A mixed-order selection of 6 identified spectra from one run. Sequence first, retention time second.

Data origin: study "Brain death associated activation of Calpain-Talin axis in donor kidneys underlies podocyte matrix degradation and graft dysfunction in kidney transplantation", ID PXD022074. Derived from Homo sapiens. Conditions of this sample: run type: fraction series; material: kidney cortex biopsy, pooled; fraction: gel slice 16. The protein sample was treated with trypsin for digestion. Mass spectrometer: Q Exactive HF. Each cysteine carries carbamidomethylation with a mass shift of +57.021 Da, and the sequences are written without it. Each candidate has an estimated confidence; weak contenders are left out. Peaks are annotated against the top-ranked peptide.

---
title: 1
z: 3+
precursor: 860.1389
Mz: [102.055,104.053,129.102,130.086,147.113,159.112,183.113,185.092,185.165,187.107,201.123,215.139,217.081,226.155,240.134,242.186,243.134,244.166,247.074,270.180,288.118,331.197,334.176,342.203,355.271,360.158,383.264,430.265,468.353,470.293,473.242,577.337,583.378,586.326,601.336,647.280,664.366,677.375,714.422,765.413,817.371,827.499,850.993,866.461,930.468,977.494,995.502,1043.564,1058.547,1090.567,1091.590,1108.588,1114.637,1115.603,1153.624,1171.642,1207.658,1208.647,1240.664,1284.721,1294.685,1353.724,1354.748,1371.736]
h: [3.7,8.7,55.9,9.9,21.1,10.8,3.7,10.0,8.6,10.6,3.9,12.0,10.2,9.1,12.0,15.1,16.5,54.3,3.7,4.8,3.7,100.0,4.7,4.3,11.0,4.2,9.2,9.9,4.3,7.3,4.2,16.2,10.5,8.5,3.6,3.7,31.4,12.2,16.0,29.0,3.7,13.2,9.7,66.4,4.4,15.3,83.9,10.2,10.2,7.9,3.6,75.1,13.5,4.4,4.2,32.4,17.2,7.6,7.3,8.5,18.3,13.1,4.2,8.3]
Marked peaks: 147.11 (y1); 244.17 (y2); 331.20 (y3); 430.27 (y4); 577.34 (y5); 664.37 (y6); 765.41 (y7); 866.46 (y8); 995.50 (y9); 1108.59 (y10); 1207.66 (y11); 1294.69 (y12); 242.19 (b2); 355.27 (b3); 468.35 (b4); 583.38 (b5); 714.42 (b6); 827.50 (b7); 1171.64 (b11); 586.33 (b11++); 1284.72 (b12); 129.10 (y1-H2O); 130.09 (y1-NH3); 226.16 (y2-H2O); 977.49 (y9-H2O); 1090.57 (y10-H2O); 1153.62 (b11-H2O); 677.38 (b13-H2O++); 1115.60 (b21-H2O++); 159.11 (internal SV-CO); 183.11 (internal LS-H2O); 185.09 (internal SP); 187.11 (internal SV); 201.12 (internal LS); 215.14 (internal IE-CO); 217.08 (internal SE); 243.13 (internal IE); 247.07 (internal DM); 288.12 (internal SEA); 334.18 (internal SFV); 342.20 (internal LID); 360.16 (internal IDM); 470.29 (internal KLID); 473.24 (internal LIDM); 102.06 (imm(E)); 104.05 (imm(M))
Putative IDs:
  IKLIDMLSEAGLSVIETTSFVSPK | confident, 99%
RT: 78.9 min

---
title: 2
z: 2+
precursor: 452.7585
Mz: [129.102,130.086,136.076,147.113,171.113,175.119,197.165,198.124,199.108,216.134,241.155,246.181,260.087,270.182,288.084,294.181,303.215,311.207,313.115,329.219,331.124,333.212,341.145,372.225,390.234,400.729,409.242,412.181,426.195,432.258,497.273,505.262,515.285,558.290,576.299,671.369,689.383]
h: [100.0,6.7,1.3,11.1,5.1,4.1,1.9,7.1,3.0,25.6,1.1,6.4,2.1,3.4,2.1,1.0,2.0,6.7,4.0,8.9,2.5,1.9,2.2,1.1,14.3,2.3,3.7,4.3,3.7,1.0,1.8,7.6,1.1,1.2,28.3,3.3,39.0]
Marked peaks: 147.11 (y1); 246.18 (y2); 333.21 (y3); 390.23 (y4); 505.26 (y5); 576.30 (y6); 689.38 (y7); 409.24 (y8++); 216.13 (b2); 329.22 (b3); 515.29 (b5); 129.10 (y1-H2O); 130.09 (y1-NH3); 372.23 (y4-H2O); 558.29 (y6-H2O); 671.37 (y7-H2O); 400.73 (y8-NH3++); 198.12 (b2-H2O); 199.11 (b2-NH3); 311.21 (b3-H2O); 497.27 (b5-H2O); 260.09 (internal DGS); 331.12 (internal ADGS)
Putative IDs:
  SKIADGSVK | confident, 99%
RT: 21.0 min

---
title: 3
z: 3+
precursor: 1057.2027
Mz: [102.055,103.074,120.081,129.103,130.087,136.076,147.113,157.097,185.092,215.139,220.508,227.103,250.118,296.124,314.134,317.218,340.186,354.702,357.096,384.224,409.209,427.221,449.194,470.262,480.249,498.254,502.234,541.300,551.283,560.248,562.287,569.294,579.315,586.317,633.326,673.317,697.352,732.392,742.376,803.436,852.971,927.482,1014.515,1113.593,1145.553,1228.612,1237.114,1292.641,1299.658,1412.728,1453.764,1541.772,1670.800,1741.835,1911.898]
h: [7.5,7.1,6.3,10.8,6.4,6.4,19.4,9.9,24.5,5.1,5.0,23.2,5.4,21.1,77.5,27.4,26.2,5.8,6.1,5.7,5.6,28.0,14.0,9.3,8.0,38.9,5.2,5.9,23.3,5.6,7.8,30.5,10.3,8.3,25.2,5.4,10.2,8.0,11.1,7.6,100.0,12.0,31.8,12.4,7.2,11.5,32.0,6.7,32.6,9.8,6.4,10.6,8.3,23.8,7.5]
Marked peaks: 147.11 (y1); 317.22 (y3); 579.32 (y5); 742.38 (y6); 927.48 (y8); 1014.52 (y9); 1113.59 (y10); 1228.61 (y11); 1299.66 (y12); 1412.73 (y13); 1541.77 (y14); 1670.80 (y15); 1741.84 (y16); 1237.11 (y23++); 185.09 (b2); 314.13 (b3); 427.22 (b4); 498.25 (b5); 569.29 (b6); 697.35 (b7); 1145.55 (b11); 129.10 (y1-H2O); 130.09 (y1-NH3); 562.29 (y5-NH3); 1292.64 (y24-NH3++); 296.12 (b3-H2O); 409.21 (b4-H2O); 480.25 (b5-H2O); 551.28 (b6-H2O); 157.10 (a2); 470.26 (a5); 541.30 (a6); 227.10 (internal PE); 340.19 (internal PEL); 384.22 (internal LAAQ); 633.33 (internal PSTYLA); 102.06 (imm(E)); 120.08 (imm(F)); 136.08 (imm(Y))
Putative IDs:
  SPELAAQPSTYLAVAEELADVSGKYFDGLK | confident, 99%
RT: 78.7 min

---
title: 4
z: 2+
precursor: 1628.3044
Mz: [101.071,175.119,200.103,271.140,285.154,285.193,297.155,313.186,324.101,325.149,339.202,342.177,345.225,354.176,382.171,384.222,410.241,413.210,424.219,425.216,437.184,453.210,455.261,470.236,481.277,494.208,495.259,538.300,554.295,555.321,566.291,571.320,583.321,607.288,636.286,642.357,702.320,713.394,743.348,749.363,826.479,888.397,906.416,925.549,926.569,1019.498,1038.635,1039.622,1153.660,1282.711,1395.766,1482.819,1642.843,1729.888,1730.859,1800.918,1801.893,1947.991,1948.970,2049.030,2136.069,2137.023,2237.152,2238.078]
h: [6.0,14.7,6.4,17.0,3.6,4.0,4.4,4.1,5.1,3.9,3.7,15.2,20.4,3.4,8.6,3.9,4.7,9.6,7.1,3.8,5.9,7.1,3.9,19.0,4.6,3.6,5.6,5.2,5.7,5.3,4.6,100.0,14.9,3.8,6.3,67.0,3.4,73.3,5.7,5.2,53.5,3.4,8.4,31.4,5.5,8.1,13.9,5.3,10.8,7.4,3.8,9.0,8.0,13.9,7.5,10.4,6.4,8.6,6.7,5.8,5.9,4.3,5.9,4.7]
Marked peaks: 175.12 (y1); 345.23 (y3); 571.32 (y5); 642.36 (y6); 713.39 (y7); 826.48 (y8); 925.55 (y9); 1038.64 (y10); 1153.66 (y11); 1282.71 (y12); 1482.82 (y14); 1642.84 (y15); 1729.89 (y16); 1800.92 (y17); 1947.99 (y18); 2049.03 (y19); 2136.07 (y20); 271.14 (b3); 342.18 (b4); 413.21 (b5); 470.24 (b6); 583.32 (b7); 743.35 (b8); 906.42 (b9); 1019.50 (b10); 554.30 (y5-NH3); 325.15 (b4-NH3); 453.21 (b6-NH3); 566.29 (b7-NH3); 888.40 (b9-H2O); 555.32 (a7); 200.10 (internal AQ); 313.19 (internal AAGI); 324.10 (internal CY); 437.18 (internal ICY); 494.21 (internal GICY); 101.07 (imm(Q))
Putative IDs:
  AAQAAGICYITSTFASCSLEDIVIAAPEGLR | confident, 99%
RT: 78.6 min

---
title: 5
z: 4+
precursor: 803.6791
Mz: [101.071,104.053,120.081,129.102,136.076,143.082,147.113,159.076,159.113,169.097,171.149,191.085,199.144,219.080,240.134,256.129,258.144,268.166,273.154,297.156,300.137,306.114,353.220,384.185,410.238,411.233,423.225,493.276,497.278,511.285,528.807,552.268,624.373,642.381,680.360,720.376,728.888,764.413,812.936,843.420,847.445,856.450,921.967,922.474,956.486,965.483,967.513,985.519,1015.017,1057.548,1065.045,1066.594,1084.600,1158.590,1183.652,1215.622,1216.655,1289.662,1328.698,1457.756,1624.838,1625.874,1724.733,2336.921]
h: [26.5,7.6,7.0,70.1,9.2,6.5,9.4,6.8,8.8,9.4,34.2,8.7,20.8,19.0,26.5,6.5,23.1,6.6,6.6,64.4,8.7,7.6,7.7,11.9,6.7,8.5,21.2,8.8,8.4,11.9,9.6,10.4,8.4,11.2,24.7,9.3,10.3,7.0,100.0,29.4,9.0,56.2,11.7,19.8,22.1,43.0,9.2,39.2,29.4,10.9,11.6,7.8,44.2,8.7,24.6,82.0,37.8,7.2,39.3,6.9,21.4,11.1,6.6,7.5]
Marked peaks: 147.11 (y1); 423.23 (y3); 552.27 (y4); 680.36 (y5); 843.42 (y6); 1057.55 (y8); 1158.59 (y9); 1215.62 (y10); 1328.70 (y11); 728.89 (y12++); 764.41 (y13++); 1624.84 (y14); 812.94 (y14++); 856.45 (y15++); 921.97 (y16++); 965.48 (y17++); 1015.02 (y18++); 258.14 (b2); 642.38 (b6); 985.52 (b10); 493.28 (b10++); 1084.60 (b11); 1183.65 (b12); 129.10 (y1-H2O); 720.38 (y12-NH3++); 847.45 (y15-H2O++); 956.49 (y17-H2O++); 240.13 (b2-H2O); 353.22 (b3-H2O); 511.29 (b5-H2O); 624.37 (b6-H2O); 967.51 (b10-H2O); 1066.59 (b11-H2O); 159.08 (internal SA); 169.10 (internal PA); 171.15 (internal VV-CO); 191.09 (internal SM-CO); 199.14 (internal VV); 219.08 (internal SM); 256.13 (internal SPA); 297.16 (internal PAQ); 306.11 (internal SMS); 384.19 (internal SPAQ); 410.24 (internal PAQL); 101.07 (imm(Q)); 104.05 (imm(M)); 120.08 (imm(F)); 136.08 (imm(Y)); 922.47 (y16++ iso1)
Putative IDs:
  EKISALQSAGVVVSMSPAQLGTTIYKEFEK | confident, 99%
RT: 67.2 min

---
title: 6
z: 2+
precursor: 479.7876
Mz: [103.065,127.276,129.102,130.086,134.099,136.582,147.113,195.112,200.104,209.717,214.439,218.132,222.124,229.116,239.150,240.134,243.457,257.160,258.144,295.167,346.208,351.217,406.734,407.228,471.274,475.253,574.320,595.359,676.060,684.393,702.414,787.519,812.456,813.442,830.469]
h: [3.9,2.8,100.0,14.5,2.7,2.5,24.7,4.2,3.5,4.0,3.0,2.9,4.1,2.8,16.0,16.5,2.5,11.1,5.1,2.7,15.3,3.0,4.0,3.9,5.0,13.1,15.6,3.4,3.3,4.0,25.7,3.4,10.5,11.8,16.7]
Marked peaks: 147.11 (y1); 346.21 (y3); 475.25 (y4); 574.32 (y5); 702.41 (y6); 830.47 (y7); 257.16 (b2); 812.46 (b7); 406.73 (b7++); 129.10 (y1-H2O); 130.09 (y1-NH3); 258.14 (y2-NH3); 813.44 (y7-NH3); 407.23 (y7-NH3++); 239.15 (b2-H2O); 240.13 (b2-NH3); 595.36 (b5-H2O); 471.27 (prec-NH3++); 200.10 (internal AQ); 229.12 (internal VE)
Putative IDs:
  KQKVEAQK | confident, 99%
RT: 17.4 min